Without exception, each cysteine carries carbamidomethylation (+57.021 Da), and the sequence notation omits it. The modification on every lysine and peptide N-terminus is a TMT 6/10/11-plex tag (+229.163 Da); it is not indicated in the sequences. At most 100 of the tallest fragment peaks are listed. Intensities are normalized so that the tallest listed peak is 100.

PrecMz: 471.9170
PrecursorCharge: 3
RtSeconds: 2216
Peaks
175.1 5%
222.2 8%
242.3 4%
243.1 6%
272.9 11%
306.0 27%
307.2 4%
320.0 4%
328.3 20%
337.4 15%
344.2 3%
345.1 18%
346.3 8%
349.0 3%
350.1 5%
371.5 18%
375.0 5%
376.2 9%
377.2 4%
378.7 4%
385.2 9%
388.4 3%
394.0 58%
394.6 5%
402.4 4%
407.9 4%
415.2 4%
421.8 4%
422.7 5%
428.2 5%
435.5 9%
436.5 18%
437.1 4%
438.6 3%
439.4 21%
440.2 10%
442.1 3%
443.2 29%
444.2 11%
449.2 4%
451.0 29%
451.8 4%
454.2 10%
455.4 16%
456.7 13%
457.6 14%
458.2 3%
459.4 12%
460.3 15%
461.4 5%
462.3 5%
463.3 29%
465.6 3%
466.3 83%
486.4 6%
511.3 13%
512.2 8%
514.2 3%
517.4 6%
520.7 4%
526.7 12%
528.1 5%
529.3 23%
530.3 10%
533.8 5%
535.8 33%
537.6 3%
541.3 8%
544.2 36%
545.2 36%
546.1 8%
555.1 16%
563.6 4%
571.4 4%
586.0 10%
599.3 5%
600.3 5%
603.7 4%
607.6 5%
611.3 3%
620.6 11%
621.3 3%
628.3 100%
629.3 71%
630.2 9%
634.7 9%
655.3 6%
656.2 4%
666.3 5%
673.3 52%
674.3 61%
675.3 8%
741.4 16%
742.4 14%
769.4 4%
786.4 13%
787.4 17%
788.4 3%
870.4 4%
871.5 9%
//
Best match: DPSVIETHMR
Certainty: secure, 99%
Also possible: n/a
Modifications: only the fixed ones | Chemical formula: C57[13C]4H101N16[15N]O19S | Calculated mass: 1412.7285 Da | Precursor error: +0.5 ppm | Intensity explained: 34% | Backbone bonds with an ion: 8 of 9 | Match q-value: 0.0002 | Source protein: Glycoprotein endo-alpha-1,2-mannosidase (MANEA, Q5SRI9) | Position in protein: 165-174 | Taxon: Homo sapiens | Neutral mass: 1412.729 Da | Order taken from the database: T7-H8
Identified fragments: y1 at 175.1; y2 at 306.0; y5++ at 337.4; b1 at 345.1; b5++ at 371.5; y6++ at 394.0; b2 at 442.1; y3 or y7++ at 443.2; b3-H2O at 511.3; b3 at 529.3; b3 isotope at 530.3; y4 at 544.2; b9++ at 620.6; b4 at 628.3; y5 at 673.3; b5 at 741.4; y6 at 786.4; b6 at 870.4

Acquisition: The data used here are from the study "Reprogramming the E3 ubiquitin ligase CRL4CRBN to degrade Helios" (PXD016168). Sample species: Homo sapiens. Conditions of this sample: run type: fraction series; strain: Jurkat; material: cells; health: T-cell acute lymphoblastic leukemia cell line; time: 4 hours; tmt channels: vehicle (DMSO) x3, ALV1 1 µM, ALV2 1 µM; fraction: 7. Proteins were cut into peptides with trypsin. Note that the data were acquired on Orbitrap Fusion Lumos with CID fragmentation. MS2 resolution: low (0.5 m/z tolerance).